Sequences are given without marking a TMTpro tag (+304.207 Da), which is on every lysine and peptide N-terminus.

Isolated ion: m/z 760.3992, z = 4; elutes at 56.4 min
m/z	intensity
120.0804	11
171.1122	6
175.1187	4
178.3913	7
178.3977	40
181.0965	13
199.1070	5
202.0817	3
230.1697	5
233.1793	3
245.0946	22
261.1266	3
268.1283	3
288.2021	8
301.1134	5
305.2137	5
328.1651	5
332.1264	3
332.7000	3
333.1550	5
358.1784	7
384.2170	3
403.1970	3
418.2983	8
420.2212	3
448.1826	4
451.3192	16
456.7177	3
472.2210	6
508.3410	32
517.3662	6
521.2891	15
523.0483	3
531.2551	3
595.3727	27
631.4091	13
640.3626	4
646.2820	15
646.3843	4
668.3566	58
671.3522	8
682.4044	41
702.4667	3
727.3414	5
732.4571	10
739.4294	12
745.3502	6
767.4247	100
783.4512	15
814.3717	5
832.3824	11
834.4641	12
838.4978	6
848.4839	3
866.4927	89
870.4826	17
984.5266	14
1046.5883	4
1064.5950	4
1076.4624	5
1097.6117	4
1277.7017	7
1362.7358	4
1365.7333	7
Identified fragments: 451.3192 (y1+), 508.3410 (y2+), 595.3727 (y3+), 682.4044 (y4+), 783.4512 (y5+), 870.4826 (y6+), 984.5266 (y7+), 1097.6117 (y8+), 671.3522 (y10++), 521.2891 (b2+), 668.3566 (b3+), 767.4247 (b4+), 866.4927 (b5+), 1064.5950 (b7+), 332.7000 (y4-H2O++), 1277.7017 (y10-CH4SO+), 848.4839 (b5-H2O+), 1046.5883 (b7-H2O+), 640.3626 (a3+), 739.4294 (a4+), 838.4978 (a5+), 171.1122 (int. PT-CO), 181.0965 (int. PT-H2O), 199.1070 (int. PT), 202.0817 (int. NS), 245.0946 (int. PM(+15.99)), 261.1266 (int. M(+15.99)I), 301.1134 (int. GQD), 332.1264 (int. SPM(+15.99)), 333.1550 (int. FGQ), 358.1784 (int. PM(+15.99)I), 403.1970 (int. PTFG), 448.1826 (int. FGQD), 472.2210 (int. PM(+15.99)IN), 531.2551 (int. PTFGQ), 646.2820 (int. PTFGQD), 120.0804 (imm F), 305.2137 (tag ion)
Ranked matches:
1. SEFVVPTFGQDVSPM(+15.99)INSTSSGK: 99%
Mods: oxidation on M15
Calculated mass: 3037.5563 Da
Mass error: +3.7 ppm
Intensity explained: 76%
Bond coverage: 14 of 22
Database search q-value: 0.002
Protein: Ribonuclease MRP protein subunit SNM1 (SNM1, P40993)
Residues: 119-141
Measured neutral mass: 3037.568 Da

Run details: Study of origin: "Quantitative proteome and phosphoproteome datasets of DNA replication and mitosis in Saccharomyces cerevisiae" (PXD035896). The biological material was derived from Saccharomyces cerevisiae. Cells harvested by centrifugation, rinsed with 20% TCA, digested, TMT-labelled and multiplexed; proteome and phosphopeptide-enriched fractions analysed on Orbitrap Fusion Lumos and Orbitrap Eclipse. The protein sample was treated with trypsin for digestion. Fragmentation technique: HCD.